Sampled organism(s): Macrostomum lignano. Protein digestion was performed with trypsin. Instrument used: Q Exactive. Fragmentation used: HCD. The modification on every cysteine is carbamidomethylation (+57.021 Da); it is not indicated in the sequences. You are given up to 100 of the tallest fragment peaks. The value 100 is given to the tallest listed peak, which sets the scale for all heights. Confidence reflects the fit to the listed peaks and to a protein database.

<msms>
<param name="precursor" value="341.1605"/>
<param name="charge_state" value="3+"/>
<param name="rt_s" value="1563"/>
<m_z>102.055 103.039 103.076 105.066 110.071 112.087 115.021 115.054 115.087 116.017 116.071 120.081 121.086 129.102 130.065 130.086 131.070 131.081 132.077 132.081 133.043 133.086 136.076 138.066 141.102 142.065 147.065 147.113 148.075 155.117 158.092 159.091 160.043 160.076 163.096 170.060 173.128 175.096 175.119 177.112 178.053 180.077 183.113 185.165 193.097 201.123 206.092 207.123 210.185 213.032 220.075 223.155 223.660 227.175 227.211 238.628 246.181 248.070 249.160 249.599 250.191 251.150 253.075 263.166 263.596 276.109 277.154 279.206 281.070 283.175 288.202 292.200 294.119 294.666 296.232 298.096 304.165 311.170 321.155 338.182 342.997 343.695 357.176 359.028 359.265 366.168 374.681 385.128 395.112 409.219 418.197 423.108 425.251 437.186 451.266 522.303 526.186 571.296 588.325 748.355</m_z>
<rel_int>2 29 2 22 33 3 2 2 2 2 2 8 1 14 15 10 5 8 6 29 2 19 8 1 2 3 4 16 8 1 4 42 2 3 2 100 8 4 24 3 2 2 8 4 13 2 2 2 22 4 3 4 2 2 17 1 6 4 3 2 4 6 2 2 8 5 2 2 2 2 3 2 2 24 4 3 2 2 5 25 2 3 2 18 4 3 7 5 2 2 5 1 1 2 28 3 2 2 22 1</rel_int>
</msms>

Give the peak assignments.
175.119 [y1 +R]; 338.182 [y2 +Y]; 451.266 [y3 +L]; 588.325 [y4 +H]; 294.666 [y4 2+]; 748.355 [y5 +C]; 374.681 [y5 2+]; 418.197 [y6 2+ +S]; 158.092 [y1-NH3]; 321.155 [y2-NH3]; 571.296 [y4-NH3]; 366.168 [y5-NH3 2+]; 385.128 [SCH internal]; 110.071 [immonium H]; 112.087 [immonium R-NH3]; 133.043 [immonium C(cam)]; 136.076 [immonium Y]; 159.091 [immonium W]

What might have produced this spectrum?
1. WSCHLYR (confident)

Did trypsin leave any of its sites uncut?
No missed cleavages.

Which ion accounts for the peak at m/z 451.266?
That's y3 at m/z 451.266, in other words the last 3 residues (LYR), charge 1+.

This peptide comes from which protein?
Uncharacterized protein (BOX15_Mlig007489g2, A0A267ETH5), residues 702 to 708.

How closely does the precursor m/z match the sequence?
Theoretical m/z = 341.1606, thus error = -0.3 ppm.